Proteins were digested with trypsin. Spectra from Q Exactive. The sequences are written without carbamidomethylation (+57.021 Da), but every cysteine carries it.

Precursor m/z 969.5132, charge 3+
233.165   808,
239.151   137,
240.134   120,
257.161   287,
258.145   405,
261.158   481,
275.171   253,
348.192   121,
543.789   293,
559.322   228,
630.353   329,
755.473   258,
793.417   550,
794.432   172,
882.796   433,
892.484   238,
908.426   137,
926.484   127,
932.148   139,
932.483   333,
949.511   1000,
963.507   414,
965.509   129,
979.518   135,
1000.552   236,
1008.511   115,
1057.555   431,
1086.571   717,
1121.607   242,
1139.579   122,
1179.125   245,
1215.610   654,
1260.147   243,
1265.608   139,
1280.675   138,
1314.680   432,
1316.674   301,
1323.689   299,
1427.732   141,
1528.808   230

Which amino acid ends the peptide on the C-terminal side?
Lysine (K)

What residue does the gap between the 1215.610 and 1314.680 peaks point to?
Subtraction gives 99.070, which matches the residue mass of valine (V) (99.068).

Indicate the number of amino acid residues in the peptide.
26 amino acid residues.

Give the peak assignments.
275.171  y2
559.322  y5
630.353  y6
892.484  y8
949.511  y9
1086.571  y10
543.789  y10^2
1215.610  y11
1314.680  y12
1528.808  y14
1121.607  y20^2
1179.125  y21^2
1323.689  y24^2
882.796  y24^3
261.158  b2
348.192  b3
793.417  b7
908.426  b8
979.518  b17^2
1057.555  b19^2
1260.147  b23^2
1316.674  b24^2
257.161  y2-H2O
258.145  y2-NH3
932.483  y9-NH3
233.165  a2
963.507  prec-H2O^3

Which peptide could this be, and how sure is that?
#1 LFSTTDKDTQKLTLVEHGVYANGLQK, almost certain